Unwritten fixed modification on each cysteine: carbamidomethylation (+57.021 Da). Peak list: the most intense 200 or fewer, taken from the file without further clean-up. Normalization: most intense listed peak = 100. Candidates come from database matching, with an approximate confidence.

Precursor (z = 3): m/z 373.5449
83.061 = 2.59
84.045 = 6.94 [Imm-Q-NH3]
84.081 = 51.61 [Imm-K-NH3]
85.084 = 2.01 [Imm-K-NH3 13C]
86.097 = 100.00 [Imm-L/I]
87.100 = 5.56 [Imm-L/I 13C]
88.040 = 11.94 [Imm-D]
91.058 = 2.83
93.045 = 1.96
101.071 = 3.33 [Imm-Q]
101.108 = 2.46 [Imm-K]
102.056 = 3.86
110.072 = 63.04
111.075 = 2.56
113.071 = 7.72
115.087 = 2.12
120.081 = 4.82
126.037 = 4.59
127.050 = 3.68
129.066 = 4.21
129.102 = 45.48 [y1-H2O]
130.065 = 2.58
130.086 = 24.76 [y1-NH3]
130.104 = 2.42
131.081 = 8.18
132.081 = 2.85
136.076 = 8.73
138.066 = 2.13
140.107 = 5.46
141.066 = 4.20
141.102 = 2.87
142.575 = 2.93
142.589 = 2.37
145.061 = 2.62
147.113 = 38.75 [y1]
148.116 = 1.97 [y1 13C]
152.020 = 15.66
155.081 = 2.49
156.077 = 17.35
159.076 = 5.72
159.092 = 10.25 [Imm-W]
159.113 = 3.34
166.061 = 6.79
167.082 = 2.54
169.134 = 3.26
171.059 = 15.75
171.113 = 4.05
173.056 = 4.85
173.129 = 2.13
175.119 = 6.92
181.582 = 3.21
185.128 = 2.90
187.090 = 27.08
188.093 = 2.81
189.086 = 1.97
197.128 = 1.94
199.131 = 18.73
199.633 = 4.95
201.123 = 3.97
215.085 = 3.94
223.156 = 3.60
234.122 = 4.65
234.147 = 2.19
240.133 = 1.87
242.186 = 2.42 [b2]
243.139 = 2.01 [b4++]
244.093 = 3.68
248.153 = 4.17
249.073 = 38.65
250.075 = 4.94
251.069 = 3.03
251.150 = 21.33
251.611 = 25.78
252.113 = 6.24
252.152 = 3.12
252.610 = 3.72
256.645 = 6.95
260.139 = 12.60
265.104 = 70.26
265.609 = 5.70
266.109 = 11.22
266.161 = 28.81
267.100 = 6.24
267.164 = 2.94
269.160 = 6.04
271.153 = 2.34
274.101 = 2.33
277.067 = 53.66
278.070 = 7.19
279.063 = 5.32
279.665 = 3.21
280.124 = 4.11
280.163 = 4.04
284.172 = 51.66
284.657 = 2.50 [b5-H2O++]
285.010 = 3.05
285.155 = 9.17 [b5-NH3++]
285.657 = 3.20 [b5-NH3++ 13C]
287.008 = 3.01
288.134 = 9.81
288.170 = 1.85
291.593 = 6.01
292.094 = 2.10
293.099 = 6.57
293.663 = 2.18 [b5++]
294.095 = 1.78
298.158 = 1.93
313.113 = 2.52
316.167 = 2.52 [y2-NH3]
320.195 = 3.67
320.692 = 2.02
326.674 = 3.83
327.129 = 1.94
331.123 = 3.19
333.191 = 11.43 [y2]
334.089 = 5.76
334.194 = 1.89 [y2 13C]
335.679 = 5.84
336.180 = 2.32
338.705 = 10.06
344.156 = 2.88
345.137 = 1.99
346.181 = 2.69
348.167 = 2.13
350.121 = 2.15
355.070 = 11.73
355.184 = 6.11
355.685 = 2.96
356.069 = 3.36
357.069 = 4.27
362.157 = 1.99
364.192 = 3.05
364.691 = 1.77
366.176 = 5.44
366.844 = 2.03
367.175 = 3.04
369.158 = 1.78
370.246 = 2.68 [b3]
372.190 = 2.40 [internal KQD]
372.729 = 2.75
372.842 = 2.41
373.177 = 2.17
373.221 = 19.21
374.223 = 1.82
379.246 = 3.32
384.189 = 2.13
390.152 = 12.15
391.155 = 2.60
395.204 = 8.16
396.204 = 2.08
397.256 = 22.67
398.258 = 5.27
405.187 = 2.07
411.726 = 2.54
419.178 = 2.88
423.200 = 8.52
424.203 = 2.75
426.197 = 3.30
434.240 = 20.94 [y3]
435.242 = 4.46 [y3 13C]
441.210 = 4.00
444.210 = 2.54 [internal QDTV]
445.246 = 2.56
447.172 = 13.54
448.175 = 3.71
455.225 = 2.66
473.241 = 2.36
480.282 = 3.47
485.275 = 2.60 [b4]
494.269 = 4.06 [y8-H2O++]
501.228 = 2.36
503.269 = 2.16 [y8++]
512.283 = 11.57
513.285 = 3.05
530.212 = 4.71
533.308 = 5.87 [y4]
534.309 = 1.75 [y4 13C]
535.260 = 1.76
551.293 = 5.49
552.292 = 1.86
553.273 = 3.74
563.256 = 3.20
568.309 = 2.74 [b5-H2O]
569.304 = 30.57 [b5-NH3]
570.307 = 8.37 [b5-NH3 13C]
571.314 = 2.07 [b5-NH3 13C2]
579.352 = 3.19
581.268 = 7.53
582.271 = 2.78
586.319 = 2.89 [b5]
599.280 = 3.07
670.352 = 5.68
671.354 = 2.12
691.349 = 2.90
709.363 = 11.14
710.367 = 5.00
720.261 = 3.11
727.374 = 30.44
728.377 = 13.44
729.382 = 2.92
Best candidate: LKQDTVTWK
Est. probability: 98%
Next best: nothing close
Modified residues: none; Chemical formula: C51H83N13O15; Precursor mass error: -0.3 ppm; Bond coverage: 8 of 8; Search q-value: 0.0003; Protein's organism: Segatella baroniae

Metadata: The sample was taken from Segatella baroniae B14. Digestion: trypsin. How were the spectra acquired? On Q Exactive HF, using HCD.